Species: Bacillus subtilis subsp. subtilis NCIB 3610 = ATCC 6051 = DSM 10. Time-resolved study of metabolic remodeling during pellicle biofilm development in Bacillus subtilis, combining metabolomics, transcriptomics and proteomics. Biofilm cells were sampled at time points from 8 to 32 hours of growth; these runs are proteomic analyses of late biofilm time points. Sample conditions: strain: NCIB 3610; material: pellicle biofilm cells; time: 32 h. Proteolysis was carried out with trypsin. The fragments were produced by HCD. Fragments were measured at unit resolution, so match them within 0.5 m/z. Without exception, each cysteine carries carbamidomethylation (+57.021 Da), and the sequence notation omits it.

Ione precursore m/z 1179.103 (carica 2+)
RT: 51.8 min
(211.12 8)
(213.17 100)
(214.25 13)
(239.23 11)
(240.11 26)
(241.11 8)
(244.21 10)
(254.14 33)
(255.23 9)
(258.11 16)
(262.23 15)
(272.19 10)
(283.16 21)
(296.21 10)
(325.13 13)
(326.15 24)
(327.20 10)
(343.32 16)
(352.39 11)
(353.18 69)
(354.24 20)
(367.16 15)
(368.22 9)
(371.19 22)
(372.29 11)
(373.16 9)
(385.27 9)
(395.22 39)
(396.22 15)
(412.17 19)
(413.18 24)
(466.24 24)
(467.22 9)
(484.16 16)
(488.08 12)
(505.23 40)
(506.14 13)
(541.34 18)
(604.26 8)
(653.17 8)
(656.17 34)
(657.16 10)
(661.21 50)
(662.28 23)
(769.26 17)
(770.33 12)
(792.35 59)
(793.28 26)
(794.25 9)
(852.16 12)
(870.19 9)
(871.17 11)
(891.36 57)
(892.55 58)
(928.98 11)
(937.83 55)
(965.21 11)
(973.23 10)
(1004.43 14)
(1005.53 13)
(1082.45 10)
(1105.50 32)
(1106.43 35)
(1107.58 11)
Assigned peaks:
b2 213.17
y2 262.23
b3 326.15
a4 385.27
b4-H2O 395.22
b4-H2O isotope 396.22
b4 413.18
b5-H2O 466.24
b5-H2O isotope 467.22
b5 484.16
y4 505.23
y4 isotope 506.14
y5 604.26
y6 661.21
y6 isotope 662.28
y7 792.35
y7 isotope 793.28
y8 891.36
y17^2+ 937.83
y9 1004.43
y10 1105.50
Top candidate: VIISAPANEEDITIVMGVNEDK
Certainty: 99%
Could also be: none in contention
Modified residues: none | Formula: C101H169N25O37S | Theoretical neutral mass: 2356.1832 Da | Backbone bonds with an ion: 12 of 21